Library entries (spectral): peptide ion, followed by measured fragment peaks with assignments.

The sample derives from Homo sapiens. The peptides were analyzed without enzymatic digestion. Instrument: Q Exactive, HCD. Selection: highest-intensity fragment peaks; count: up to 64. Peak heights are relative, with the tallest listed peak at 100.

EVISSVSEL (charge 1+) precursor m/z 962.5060
187.1077   11 [SV internal]
201.1233   40 [a2]
211.1075   8
217.0818   39 [SE internal]
229.1181   94 [b2]
243.1336   13 [y2-H2O]
252.1340   10
256.1290   24 [SSV-H2O internal]
261.1442   8 [y2]
270.1447   23
274.1396   16 [SSV internal]
296.1968   10
298.1397   23 [VSE-H2O internal]
300.1917   8 [VIS internal]
316.1501   17 [VSE internal]
324.1916   50
328.1864   14
330.1656   15 [y3-H2O]
342.2021   67 [b3]
343.1610   17
348.1763   33 [y3]
361.1714   16 [SSVS internal]
367.1609   12
369.2130   29
385.1714   49
393.2130   13
397.2079   27
403.1819   26 [SVSE internal]
411.2234   46 [b4-H2O]
427.1815   23
429.2340   41 [b4]
441.2702   8
447.2443   10 [y4]
454.1929   17
456.2443   11
462.2348   26
466.2290   13
472.2033   28
480.2448   95
484.2396   57
490.2137   16
498.2552   100 [b5-H2O]
502.2504   19
510.2914   19
516.2657   29 [b5]
534.2816   9 [y5]
540.2659   22
552.3018   9
567.2759   11
569.3286   21
571.2704   8
579.3134   26
585.2865   13
587.3389   9 [a6]
597.3235   70 [b6-H2O]
603.2977   12 [y6-H2O]
615.3337   17 [b6]
621.3090   13 [y6]
666.3439   10
684.3557   21 [b7-H2O]
702.3654   11 [b7]
734.3920   10 [y7]
795.3865   8
813.3987   10 [b8-H2O]
Chance of being right: 0.99

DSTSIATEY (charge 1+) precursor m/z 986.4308
155.0812   6 [AT-H2O internal]
171.0763   6
173.0921   6 [AT internal]
201.1232   10 [SI internal]
203.0663   11 [b2]
231.0974   22 [TE internal]
258.1085   8
268.0927   6
272.1603   7 [SIA internal]
284.1241   16 [ATE-H2O internal]
284.1600   9
286.1032   24
293.1132   18 [y2-H2O]
302.1349   8 [ATE internal]
304.1140   8 [b3]
311.1229   10 [y2]
329.1088   5
337.1142   8
355.1247   60
355.1974   11
357.1404   6
369.1766   6
371.1923   10
373.1351   100 [b4-H2O]
373.2068   10 [TSIA internal]
387.1870   8
391.1457   29 [b4]
397.2077   6
399.1506   5
412.1712   10 [y3]
426.1616   7
440.2137   6
442.2293   7
444.1720   10
450.1981   10
458.2238   18
465.1978   24 [y4-H2O]
468.2086   26
470.2242   7
476.2348   17 [a5]
483.2093   7 [y4]
484.2404   7
486.2191   70 [b5-H2O]
504.2303   18 [b5]
512.2347   8
521.2345   7
527.2089   6
539.2454   24
545.2187   8
557.2557   24 [b6-H2O]
575.2668   17 [b6]
578.2825   6 [y5-H2O]
585.2151   6
622.2821   9
640.2931   17
656.2518   8
658.3036   19 [b7-H2O]
674.2617   5
676.3140   8 [b7]
698.2987   7
751.3260   9
769.3362   13
787.3462   15 [b8-H2O]
968.4181   8 [parent-H2O]
Chance of being right: 0.99

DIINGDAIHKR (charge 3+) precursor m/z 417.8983
130.0860   2
132.1017   7
133.0604   2
136.0754   10
141.1019   7
144.0764   2 [NG-CO internal]
147.1125   2
156.0767   2
156.1017   7
172.0715   5 [NG internal]
175.1188   13 [y1]
183.1127   8
184.0968   2
200.1394   3 [IN-CO internal]
201.1232   100 [a2]
211.1076   3 [b2-H2O]
216.1231   5
220.6399   2 [y3++]
228.1342   5 [IN internal]
229.1182   16 [b2]
244.0926   2 [GDA internal]
252.0418   2
254.1618   2
265.1183   2
266.1612   2 [HK internal]
277.1814   2 [y4++]
287.0989   3 [NGD internal]
303.2135   5 [y2]
312.7003   6 [y5++]
338.2328   2
358.1352   3 [NGDA internal]
360.2002   3
370.2139   2 [y6++]
375.2129   3
385.7485   4
398.7245   15 [y7++]
400.1785   2
403.7167   5
409.2369   3
412.2274   10
424.2481   7
438.2268   3
438.7215   4
440.2724   14 [y3]
446.7407   2 [y8-H2O++]
447.2327   14 [y8-NH3++]
455.7458   38 [y8++]
461.2302   4
480.7897   5
494.7697   2
503.2833   2 [y9-H2O++]
503.7751   8 [y9-NH3++]
511.2986   2
512.2880   24 [y9++]
553.3567   8 [y4]
575.2960   4
624.3939   12 [y5]
698.4196   2
704.3886   2
739.4208   5 [y6]
796.4414   19 [y7]
893.4571   2 [y8-NH3]
910.4844   13 [y8]
921.4512   4
Chance of being right: 0.99

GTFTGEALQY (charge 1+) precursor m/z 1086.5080
120.0806   13 [imm(F)]
185.1284   10 [AL internal]
201.0869   7 [EA internal]
242.1497   22 [LQ internal]
249.1232   11 [TF internal]
258.1082   21 [GEA internal]
288.1187   11 [TGE internal]
288.1348   13
292.1289   20 [y2-H2O]
293.1130   19
306.1447   8 [b3]
310.1395   31 [y2]
313.1867   15 [ALQ internal]
341.1449   7
343.1973   7
359.1543   21 [TGEA internal]
371.1937   11 [GEAL internal]
389.1817   10
407.1921   17 [b4]
417.1767   6
423.2231   7 [y3]
435.1871   14 [FTGE internal]
444.2440   7
446.2040   8 [b5-H2O]
454.2292   10
461.2019   8
464.2134   7 [b5]
472.2416   15
488.2133   7
499.2143   6
499.2509   7
500.2129   7
506.2239   12
511.2506   7
517.2316   6
518.2230   10
557.2346   19
565.2611   8 [a6]
575.2451   41 [b6-H2O]
591.3159   7
593.2553   18 [b6]
600.2991   9
602.2556   8
612.2989   10
618.2846   9
619.3105   8
628.2715   32
630.3158   8
636.2955   14 [a7]
646.2822   100 [b7-H2O]
661.3179   11
664.2930   53 [b7]
714.3447   7
715.3409   7
731.3719   13
732.3554   14
741.3553   28
749.3822   17 [a8]
759.3661   84 [b8-H2O]
777.3768   47 [b8]
781.3707   6 [y7]
869.4146   8
887.4248   26 [b9-H2O]
905.4355   17 [b9]
Chance of being right: 0.99

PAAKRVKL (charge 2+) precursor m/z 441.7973
102.0549   4
110.0711   21
112.0868   2 [imm(R-NH3)]
129.1020   21
132.1017   7 [y1]
136.0754   9
141.1019   70 [a2]
143.1177   2
169.0969   57 [b2]
175.1188   10
186.1235   2
195.0876   3
200.1394   2 [AK internal]
213.1346   2
240.1341   12 [b3]
247.1076   6
251.1503   4
260.1968   6 [y2]
265.1182   8
306.5189   6
312.1780   10
321.2080   2
327.7240   10
336.7293   3
357.7527   10 [y6++]
367.7373   3 [b7-NH3++]
376.2502   56 [b7++]
384.7580   2 [y7-NH3++]
385.2555   43
390.7452   4
393.2711   40 [y7++]
418.7944   3
423.7869   4
425.2615   13
426.7397   6
432.7928   7 [parent-H2O++]
433.2850   15 [parent-NH3++]
435.5787   7
435.9127   3
459.2746   17
497.2495   3
498.2980   3
512.3658   4 [KRVK internal]
515.3658   10 [y4]
515.8175   3
524.3301   5 [b5]
525.2457   2
583.4029   15
595.3615   9
596.3560   2
601.4141   4
623.3977   4 [b6]
643.4604   21 [y5]
654.4401   15
672.4499   5
697.4716   5 [y6-NH3]
714.4976   99 [y6]
751.4937   4 [b7]
767.3824   3
768.5090   6 [y7-NH3]
769.5049   10
780.4830   8
785.5349   100 [y7]
795.5195   3
Chance of being right: 0.99